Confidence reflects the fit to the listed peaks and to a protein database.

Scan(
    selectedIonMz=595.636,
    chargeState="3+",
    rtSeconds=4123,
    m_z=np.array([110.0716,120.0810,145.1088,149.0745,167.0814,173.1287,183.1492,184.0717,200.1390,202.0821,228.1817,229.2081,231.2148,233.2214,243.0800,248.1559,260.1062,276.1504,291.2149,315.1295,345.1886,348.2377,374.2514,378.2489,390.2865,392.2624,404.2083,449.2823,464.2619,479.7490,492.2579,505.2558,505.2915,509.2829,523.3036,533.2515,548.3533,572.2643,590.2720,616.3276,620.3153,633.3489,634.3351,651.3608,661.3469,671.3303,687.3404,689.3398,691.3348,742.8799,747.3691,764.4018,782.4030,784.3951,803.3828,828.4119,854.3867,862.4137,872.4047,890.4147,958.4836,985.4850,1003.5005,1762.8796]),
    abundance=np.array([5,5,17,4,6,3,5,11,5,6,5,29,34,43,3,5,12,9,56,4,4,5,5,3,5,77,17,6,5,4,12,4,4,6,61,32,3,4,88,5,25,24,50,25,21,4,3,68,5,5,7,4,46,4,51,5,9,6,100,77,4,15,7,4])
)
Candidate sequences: {"(itraq4)-MQEGVNSLMQMTK(itraq4)": "99%"}
Mods: an iTRAQ 4-plex tag on the N-terminus and an iTRAQ 4-plex tag on K13; Molecular formula: C68[13C]6H129N19[15N]2O23S3; Calculated monoisotopic mass: 1783.8874 Da; Bond coverage: 12 of 12; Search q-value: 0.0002; Precursor neutral mass: 1783.886 Da; Order not shown by the fragments: none
Labelled peaks: 145.1088 -> tag ion, 184.0717 -> internal-NS-H2O, 202.0821 -> internal-NS, 248.1559 -> a1+, 260.1062 -> internal-MQ, 276.1504 -> b1+, 291.2149 -> y1+, 315.1295 -> internal-QEG, 374.2514 -> y2-H2O+, 392.2624 -> y2+, 404.2083 -> b2+, 505.2558 -> a3+, 505.2915 -> y3-H2O+, 523.3036 -> y3+, 533.2515 -> b3+, 572.2643 -> b4-H2O+, 590.2720 -> b4+, 633.3489 -> y4-H2O+, 634.3351 -> y4-NH3+, 651.3608 -> y4+, 661.3469 -> a5+, 671.3303 -> b5-H2O+, 689.3398 -> b5+, 782.4030 -> y5+, 803.3828 -> b6+, 872.4047 -> b7-H2O+, 890.4147 -> b7+, 985.4850 -> b8-H2O+, 1003.5005 -> b8+

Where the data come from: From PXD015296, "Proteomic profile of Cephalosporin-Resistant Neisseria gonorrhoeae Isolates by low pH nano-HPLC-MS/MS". Organism: Neisseria gonorrhoeae. The study compares the whole-cell proteomes of three extended-spectrum cephalosporin-resistant Neisseria gonorrhoeae clinical isolates with the susceptible reference strain ATCC 49226 to explore resistance mechanisms. All four strains were labelled with iTRAQ 4plex, mixed, and fractionated by high-pH reversed-phase chromatography before low-pH nano-LC-MS/MS. Recorded for this sample: material: cells; medium: GC agar; time: 20 h growth; extract: whole-cell lysate, tryptic peptides; itraq channels: reference strain ATCC 49226 (114) and three cephalosporin-resistant clinical isolates (115, 116, 117). Protease used: trypsin. Mass spectrometer used: Q Exactive.